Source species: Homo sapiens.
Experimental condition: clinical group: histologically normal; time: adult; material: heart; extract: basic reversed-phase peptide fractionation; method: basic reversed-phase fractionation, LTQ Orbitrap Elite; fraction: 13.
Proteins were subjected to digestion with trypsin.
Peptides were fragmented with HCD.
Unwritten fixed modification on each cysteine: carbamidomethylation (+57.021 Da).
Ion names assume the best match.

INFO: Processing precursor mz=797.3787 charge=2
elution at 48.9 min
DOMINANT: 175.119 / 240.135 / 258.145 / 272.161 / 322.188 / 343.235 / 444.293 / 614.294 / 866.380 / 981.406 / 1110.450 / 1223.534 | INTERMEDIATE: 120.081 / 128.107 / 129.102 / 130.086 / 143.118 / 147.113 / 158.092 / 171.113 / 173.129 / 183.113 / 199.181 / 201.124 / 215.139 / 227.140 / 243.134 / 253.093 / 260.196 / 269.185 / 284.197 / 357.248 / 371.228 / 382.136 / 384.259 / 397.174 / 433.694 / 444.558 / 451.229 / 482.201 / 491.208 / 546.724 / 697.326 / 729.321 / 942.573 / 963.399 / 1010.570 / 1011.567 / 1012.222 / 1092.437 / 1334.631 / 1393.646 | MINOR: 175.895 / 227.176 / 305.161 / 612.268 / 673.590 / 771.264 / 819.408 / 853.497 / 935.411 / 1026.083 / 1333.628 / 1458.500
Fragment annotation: y1 +R = 175.119 | y2 +F = 322.188 | y3 +E = 451.229 | y4 +Y = 614.294 | y5 +D = 729.321 | y6 +H = 866.380 | y6^2 = 433.694 | y7 +N(+0.98) = 981.406 | y7^2 = 491.208 | y8 +E = 1110.450 | y9 +I = 1223.534 | y9^2 = 612.268 | y11 +GL = 1393.646 | y11^2 = 697.326 | b2 +VT = 201.124 | b3 +G = 258.145 | b4 +L = 371.228 | y1-17 = 158.092 | y2-17 = 305.161 | y7-18 = 963.399 | y7-18^2 = 482.201 | y8-18 = 1092.437 | y8-18^2 = 546.724 | b2-18 = 183.113 | b3-18 = 240.135 | a2 = 173.129 | a4 = 343.235 | internal GL-28 = 143.118 | internal GL = 171.113 | internal LI-28 = 199.181 | internal IE-28 = 215.139 | internal LI = 227.176 | internal IE = 243.134 | internal N(+0.98)H = 253.093 | internal TGL = 272.161 | internal GLI = 284.197 | internal EN(+0.98)H = 382.136 | immonium F = 120.081
Best candidate: VTGLIEN(+0.98)HDYEFR (almost certain)
Modified residues: deamidation on N7
Formula: C71H104N18O24
Calculated monoisotopic mass: 1592.7471 Da
Error: -2.7 ppm
Intensity explained: 82%
Backbone bonds with an ion: 11 of 12
From protein: Titin (TTN, Q8WZ42)
Order not fixed by the main ion series: V1-T2